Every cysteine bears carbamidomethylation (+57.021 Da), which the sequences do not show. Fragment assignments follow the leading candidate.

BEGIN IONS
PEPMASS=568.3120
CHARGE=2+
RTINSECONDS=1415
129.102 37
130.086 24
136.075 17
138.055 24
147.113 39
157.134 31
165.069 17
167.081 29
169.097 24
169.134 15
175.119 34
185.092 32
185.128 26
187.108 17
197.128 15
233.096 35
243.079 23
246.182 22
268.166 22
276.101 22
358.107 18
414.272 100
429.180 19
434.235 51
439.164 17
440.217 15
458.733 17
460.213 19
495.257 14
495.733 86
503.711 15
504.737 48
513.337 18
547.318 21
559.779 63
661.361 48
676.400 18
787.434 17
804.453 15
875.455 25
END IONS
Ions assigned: 147.11 y1, 246.18 y2, 414.27 y4, 513.34 y5, 676.40 y6, 804.45 y7, 185.13 b2, 129.10 y1-H2O, 130.09 y1-NH3, 787.43 y7-NH3, 268.17 b3-CH4SO, 157.13 a2, 439.16 internal-M[+15.9949]QY, 136.08 Y immonium
Peptide candidates:
#1 LAM[+15.9949]QYVPAVK [0.99]
PTMs: oxidation on M3
Theoretical neutral mass: 1134.6107 Da
Intensity explained: 35%
From protein: Plasma protease C1 inhibitor (LOC106602690, A0A1S3RGH0)
Position in protein: 444-453
Organism: Salmo salar
Neutral mass: 1134.609 Da
Order not shown by the fragments: L1-A2, P7-A8

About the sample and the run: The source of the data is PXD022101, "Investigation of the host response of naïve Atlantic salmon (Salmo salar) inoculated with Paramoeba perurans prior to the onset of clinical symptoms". Origin (species): Salmo salar. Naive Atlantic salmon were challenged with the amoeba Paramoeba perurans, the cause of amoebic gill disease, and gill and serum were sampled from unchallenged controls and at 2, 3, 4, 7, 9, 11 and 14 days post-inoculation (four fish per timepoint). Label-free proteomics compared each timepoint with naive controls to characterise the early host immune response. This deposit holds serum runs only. Conditions of this sample: material: blood serum. Digestion protease: trypsin. Instrument and fragmentation method: Q Exactive, HCD.